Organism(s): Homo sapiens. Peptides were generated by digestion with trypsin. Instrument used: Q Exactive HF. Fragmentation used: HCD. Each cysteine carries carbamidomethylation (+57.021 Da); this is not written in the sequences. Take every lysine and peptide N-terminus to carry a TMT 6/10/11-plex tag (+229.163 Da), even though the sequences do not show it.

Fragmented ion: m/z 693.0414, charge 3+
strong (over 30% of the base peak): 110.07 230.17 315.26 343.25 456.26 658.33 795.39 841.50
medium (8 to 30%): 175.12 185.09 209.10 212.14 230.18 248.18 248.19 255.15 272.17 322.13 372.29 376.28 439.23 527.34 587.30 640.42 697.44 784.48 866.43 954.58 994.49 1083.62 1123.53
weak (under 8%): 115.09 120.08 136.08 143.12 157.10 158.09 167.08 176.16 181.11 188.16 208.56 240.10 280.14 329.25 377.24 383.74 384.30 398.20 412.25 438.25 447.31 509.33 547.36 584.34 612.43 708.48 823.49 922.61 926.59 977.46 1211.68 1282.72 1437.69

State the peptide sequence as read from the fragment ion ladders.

Converting the precursor at m/z 693.0414 (3+) to neutral mass gives 2076.102 Da.

y series, reading in from the C-terminus, initial value water plus a proton (19.018):
y1 175.12: +156.10 = R
y2 272.17: +97.05 = P
y4 456.26: +184.09 = a mass that would fit P + S
y5 587.30: +131.04 = M
y6 658.33: +71.03 = A
y7 795.39: +137.06 = H
y8 866.43: +71.04 = A
y9 994.49: +128.06 = Q
y10 1123.53: +129.04 = E
y? 1437.69: +314.16 = a gap, left open
Last y ion to whole peptide (MH+): 639.42 = a gap, left open

Stepping through the b ions from the N-terminus, beginning from a proton (1.007):
b1 343.25: +342.24 = L/I with the terminal +229.16
b3 527.34: +184.09 = a mass that would fit P + S
b4 640.42: +113.08 = L/I
b5 697.44: +57.02 = G
b6 784.48: +87.04 = S
b7 841.50: +57.02 = G
b8 954.58: +113.08 = L/I
b9 1083.62: +129.04 = E
b10 1211.68: +128.06 = Q
b11 1282.72: +71.04 = A

Partial sequence: L(184.09 Da)LGSGLEQAHAM(184.09 Da)PR. L is written for L/I.

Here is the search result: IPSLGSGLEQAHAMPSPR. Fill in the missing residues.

184.09: PS, 184.085 by calculation
184.09: PS, 184.085 by calculation
Calculated mass 2076.099 Da; observed 2076.102 Da.

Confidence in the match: 0.99
Peak identities:
- Imm-H, 110.07
- PS-CO internal, 157.10
- y1-NH3+, 158.09
- PS-H2O internal, 167.08
- y1+, 175.12
- AH-CO internal, 181.11
- PS internal, 185.09
- AH internal, 209.10
- tag ion, 230.17
- y2-NH3+, 255.15
- y2+, 272.17
- AHA internal, 280.14
- a1+, 315.26
- b1+, 343.25
- y7++, 398.20
- y4-H2O+, 438.25
- y4-NH3+, 439.23
- y4+, 456.26
- b3-H2O+, 509.33
- b3+, 527.34
- y5+, 587.30
- a4+, 612.43
- b4+, 640.42
- y6+, 658.33
- b5+, 697.44
- b6+, 784.48
- y7+, 795.39
- b7-H2O+, 823.49
- b7+, 841.50
- y8+, 866.43
- a8+, 926.59
- b8+, 954.58
- y9-NH3+, 977.46
- y9+, 994.49
- b9+, 1083.62
- y10+, 1123.53
- b10+, 1211.68
- b11+, 1282.72
- y14+, 1437.69